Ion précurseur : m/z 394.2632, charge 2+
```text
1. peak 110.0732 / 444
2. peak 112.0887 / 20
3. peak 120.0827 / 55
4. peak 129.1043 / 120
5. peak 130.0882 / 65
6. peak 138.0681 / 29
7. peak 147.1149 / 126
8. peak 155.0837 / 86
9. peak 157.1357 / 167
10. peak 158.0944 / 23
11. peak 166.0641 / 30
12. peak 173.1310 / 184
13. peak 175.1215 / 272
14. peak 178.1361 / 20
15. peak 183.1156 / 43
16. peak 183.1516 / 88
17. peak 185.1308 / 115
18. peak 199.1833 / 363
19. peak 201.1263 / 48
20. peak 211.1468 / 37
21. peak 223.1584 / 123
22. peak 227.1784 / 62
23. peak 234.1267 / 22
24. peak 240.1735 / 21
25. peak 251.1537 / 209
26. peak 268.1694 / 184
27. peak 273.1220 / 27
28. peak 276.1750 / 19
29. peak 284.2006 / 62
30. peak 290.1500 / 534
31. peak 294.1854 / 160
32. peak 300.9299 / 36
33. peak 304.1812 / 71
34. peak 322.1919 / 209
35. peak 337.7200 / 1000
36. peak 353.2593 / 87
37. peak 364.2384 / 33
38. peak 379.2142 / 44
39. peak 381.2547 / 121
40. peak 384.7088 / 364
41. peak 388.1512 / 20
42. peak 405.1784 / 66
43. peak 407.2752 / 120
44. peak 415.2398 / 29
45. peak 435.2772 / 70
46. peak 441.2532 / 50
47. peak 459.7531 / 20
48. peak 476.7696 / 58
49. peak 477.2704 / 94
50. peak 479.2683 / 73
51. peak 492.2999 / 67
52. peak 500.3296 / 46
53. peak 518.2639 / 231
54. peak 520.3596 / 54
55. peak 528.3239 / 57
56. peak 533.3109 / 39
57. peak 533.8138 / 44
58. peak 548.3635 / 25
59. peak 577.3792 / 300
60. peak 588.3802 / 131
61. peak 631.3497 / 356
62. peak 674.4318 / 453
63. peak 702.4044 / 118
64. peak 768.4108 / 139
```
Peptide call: LPGIIFK
P(correct): 99%
PTMs: none | Bonds covered: 6 of 6 | From protein: Penicillin-binding protein (BTBSAS_30099, A0A1D2KPS3) | Taxon: Brochothrix thermosphacta | Stretches of unproven order: none
Ion assignments:
ion	m/z
F immonium	120.0827
y1-H2O	129.1043
y1-NH3	130.0882
y1	147.1149
a2	183.1516
b2	211.1468
a3	240.1735
b3	268.1694
y2-H2O	276.1750
internal-GII	284.2006
y2	294.1854
y6^2	337.7200
a4	353.2593
b4	381.2547
y3	407.2752
y4	520.3596
internal-PGIIF	528.3239
y5	577.3792
y6	674.4318
Likely co-fragmented peptide: IIALHLLDDR, charge 3, m/z 393.57; its peaks: y1 175.1215, b2 227.1784, y2 290.1500, y3 405.1784, y4 518.2639, b5 548.3635, y5 631.3497, y6 768.4108

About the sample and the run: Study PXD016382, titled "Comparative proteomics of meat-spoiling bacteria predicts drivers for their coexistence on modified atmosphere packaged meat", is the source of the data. Sample conditions: material: bacterial cells; medium: meat simulation medium; time: exponential growth phase. Proteins were cut into peptides with trypsin. Note that the data were acquired on Q Exactive HF-X with HCD fragmentation.